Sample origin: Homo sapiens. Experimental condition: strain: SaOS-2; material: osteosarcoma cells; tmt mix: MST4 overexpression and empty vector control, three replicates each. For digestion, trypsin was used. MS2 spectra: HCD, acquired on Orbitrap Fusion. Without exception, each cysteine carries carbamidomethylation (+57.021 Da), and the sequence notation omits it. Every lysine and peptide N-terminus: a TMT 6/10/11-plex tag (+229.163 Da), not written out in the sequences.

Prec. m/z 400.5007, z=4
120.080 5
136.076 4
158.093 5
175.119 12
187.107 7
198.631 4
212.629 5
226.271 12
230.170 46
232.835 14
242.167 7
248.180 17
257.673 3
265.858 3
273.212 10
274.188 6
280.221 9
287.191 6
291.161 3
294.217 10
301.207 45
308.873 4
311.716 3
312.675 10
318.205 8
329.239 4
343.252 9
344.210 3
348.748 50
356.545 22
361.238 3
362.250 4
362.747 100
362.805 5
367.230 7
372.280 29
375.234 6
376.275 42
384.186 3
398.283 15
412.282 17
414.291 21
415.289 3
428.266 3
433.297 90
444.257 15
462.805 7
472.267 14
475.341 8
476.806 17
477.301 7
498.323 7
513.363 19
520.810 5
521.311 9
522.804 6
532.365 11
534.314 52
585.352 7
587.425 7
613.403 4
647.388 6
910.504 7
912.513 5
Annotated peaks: y1 376.275; y2 433.297; y3 532.365; y4 647.388; b1 587.425; b1++ 294.217; b2++ 362.747; b2+++ 242.167; b3++ 412.282; b4++ 476.806; b4+++ 318.205; b5++ 534.314; b5+++ 356.545; y2-H2O 415.289; tag ion 230.170
Candidate: KHVEDVGK (confident, 99%)
Modified residues: only the fixed ones; Elemental formula: C63[13C]12H126N15[15N]3O19; Calculated mass: 1597.9760 Da; Precursor mass error: -1.5 ppm; Explained intensity: 48%; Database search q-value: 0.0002; Source protein: Dystonin (DST, Q03001); Protein's organism: Homo sapiens; Measured neutral mass: 1597.974 Da